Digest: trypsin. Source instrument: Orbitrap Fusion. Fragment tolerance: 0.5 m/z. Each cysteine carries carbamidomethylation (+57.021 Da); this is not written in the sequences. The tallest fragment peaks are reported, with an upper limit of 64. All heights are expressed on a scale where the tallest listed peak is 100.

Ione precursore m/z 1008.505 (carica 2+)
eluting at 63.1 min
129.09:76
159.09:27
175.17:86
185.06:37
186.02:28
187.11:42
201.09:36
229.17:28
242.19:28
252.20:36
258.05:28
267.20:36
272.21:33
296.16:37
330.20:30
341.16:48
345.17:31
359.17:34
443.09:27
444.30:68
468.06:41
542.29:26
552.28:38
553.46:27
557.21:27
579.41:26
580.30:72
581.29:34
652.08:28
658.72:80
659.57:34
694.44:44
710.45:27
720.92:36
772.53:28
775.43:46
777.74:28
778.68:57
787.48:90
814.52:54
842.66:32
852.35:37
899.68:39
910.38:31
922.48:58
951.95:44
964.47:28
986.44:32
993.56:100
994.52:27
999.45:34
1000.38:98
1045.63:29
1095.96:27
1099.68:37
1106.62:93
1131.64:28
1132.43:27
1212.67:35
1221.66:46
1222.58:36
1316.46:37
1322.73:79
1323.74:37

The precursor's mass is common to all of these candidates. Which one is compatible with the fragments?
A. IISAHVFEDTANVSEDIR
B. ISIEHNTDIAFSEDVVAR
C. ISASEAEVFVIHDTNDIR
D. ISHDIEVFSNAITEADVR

B
In terms of matched b and y ions, the counts are 4 for A, 18 for B, 6 for C and 6 for D.

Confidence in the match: 99%
Ion assignments: 175.17 (y1 +R), 345.17 (y3 +VA), 444.30 (y4 +V), 775.43 (y7 +SED), 922.48 (y8 +F), 993.56 (y9 +A), 1106.62 (y10 +I), 1221.66 (y11 +D), 1322.73 (y12 +T), 787.48 (y14 2+ +HN), 951.95 (y17 2+ +SIE), 201.09 (b2 +IS), 443.09 (b4 +IE), 580.30 (b5 +H), 694.44 (b6 +N), 910.38 (b8 +TD), 229.17 (y2-NH3), 542.29 (y5-NH3), 999.45 (parent-H2O 2+), 581.29 (b5 isotope), 994.52 (y9 isotope), 1222.58 (y11 isotope), 1323.74 (y12 isotope)